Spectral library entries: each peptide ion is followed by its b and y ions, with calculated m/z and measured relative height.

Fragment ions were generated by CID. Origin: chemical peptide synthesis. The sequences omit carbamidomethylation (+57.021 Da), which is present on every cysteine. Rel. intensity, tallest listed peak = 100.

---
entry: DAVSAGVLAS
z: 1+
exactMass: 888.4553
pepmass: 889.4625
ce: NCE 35
productMz: [501.23, 517.30, 600.30, 604.33, 703.40, 713.38, 784.42]
I: [2, 3, 21, 5, 2, 43, 100]
label: ["b6+", "y6+", "b7+", "y7+", "y8+", "b8+", "b9+"]

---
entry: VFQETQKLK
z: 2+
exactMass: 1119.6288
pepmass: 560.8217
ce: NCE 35
productMz: [247.14, 258.68, 260.20, 375.20, 388.29, 431.23, 437.75, 487.77, 504.25, 511.29, 516.35, 605.29, 617.40, 733.35, 746.44, 861.45, 874.50, 974.53, 1021.57]
I: [16, 2, 8, 9, 8, 1, 34, 3, 8, 100, 11, 3, 29, 6, 49, 7, 61, 28, 3]
label: ["b2+", "y4++", "y2+", "b3+", "y3+", "b7++", "y7++", "b8++", "b4+", "y8++", "y4+", "b5+", "y5+", "b6+", "y6+", "b7+", "y7+", "b8+", "y8+"]

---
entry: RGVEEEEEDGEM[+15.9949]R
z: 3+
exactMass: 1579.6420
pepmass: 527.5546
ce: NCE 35
productMz: [175.12, 226.10, 254.61, 286.15, 312.13, 313.20, 322.15, 350.67, 376.65, 415.19, 441.17, 442.24, 451.20, 479.71, 505.69, 508.22, 537.22, 565.73, 570.21, 571.28, 623.25, 630.25, 634.73, 684.27, 700.33, 703.77, 712.78, 752.29, 829.37, 881.33, 958.41, 1073.44]
I: [3, 2, 4, 3, 21, 10, 15, 17, 23, 63, 20, 27, 14, 100, 32, 50, 13, 18, 2, 28, 70, 20, 2, 2, 47, 9, 1, 38, 34, 6, 8, 1]
label: ["y1+", "y3++", "y4++", "b5++", "y5++", "b3+", "y2+", "b6++", "y6++", "b7++", "y7++", "b4+", "y3+", "b8++", "y8++", "y4+", "b9++", "b10++", "y9++", "b5+", "y5+", "b11++", "y10++", "y11++", "b6+", "b12++", "y12++", "y6+", "b7+", "y7+", "b8+", "b9+"]

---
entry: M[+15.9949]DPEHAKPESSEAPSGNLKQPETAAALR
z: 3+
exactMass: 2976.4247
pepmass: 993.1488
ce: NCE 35
productMz: [366.21, 602.36, 626.22, 697.26, 713.30, 776.93, 812.44, 825.36, 828.46, 876.97, 890.88, 920.48, 947.42, 956.52, 964.00, 1011.47, 1051.45, 1075.49, 1077.05, 1084.61, 1141.09, 1176.61, 1197.69, 1245.14, 1354.56, 1358.19, 1402.16, 1425.60, 1552.84]
I: [3, 9, 6, 11, 3, 31, 29, 14, 86, 6, 3, 6, 11, 40, 11, 6, 3, 14, 100, 23, 29, 20, 9, 11, 9, 6, 3, 11, 9]
label: ["y7++", "y6+", "b5+", "b6+", "b13++", "y15++", "y16++", "b7+", "y8+", "y17++", "b17++", "y18++", "b18++", "y9+", "y19++", "b19++", "b9+", "b20++", "y21++", "y10+", "y22++", "y23++", "y11+", "y24++", "b12+", "y26++", "b27++", "b13+", "y15+"]

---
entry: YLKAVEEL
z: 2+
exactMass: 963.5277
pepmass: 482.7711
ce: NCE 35
productMz: [261.14, 277.15, 352.70, 390.19, 405.25, 417.22, 476.29, 560.29, 575.36, 688.39, 704.40, 801.47, 833.44]
I: [10, 30, 5, 15, 9, 59, 6, 10, 33, 100, 45, 5, 77]
label: ["y2+", "b2+", "b6++", "y3+", "b3+", "b7++", "b4+", "y5+", "b5+", "y6+", "b6+", "y7+", "b7+"]

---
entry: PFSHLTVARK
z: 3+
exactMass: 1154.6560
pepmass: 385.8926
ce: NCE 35
productMz: [147.11, 187.63, 235.11, 237.16, 245.13, 287.69, 291.66, 303.21, 332.16, 342.18, 344.23, 374.25, 391.71, 412.76, 427.23, 456.27, 469.22, 473.32, 505.28, 529.81, 574.37, 582.30, 683.35, 687.45]
I: [3, 3, 11, 4, 16, 15, 38, 4, 3, 65, 61, 100, 7, 13, 2, 98, 83, 66, 24, 82, 88, 9, 2, 8]
label: ["y1+", "y3++", "b4++", "y4++", "b2+", "y5++", "b5++", "y2+", "b3+", "b6++", "y6++", "y3+", "b7++", "y7++", "b8++", "y8++", "b4+", "y4+", "b9++", "y9++", "y5+", "b5+", "b6+", "y6+"]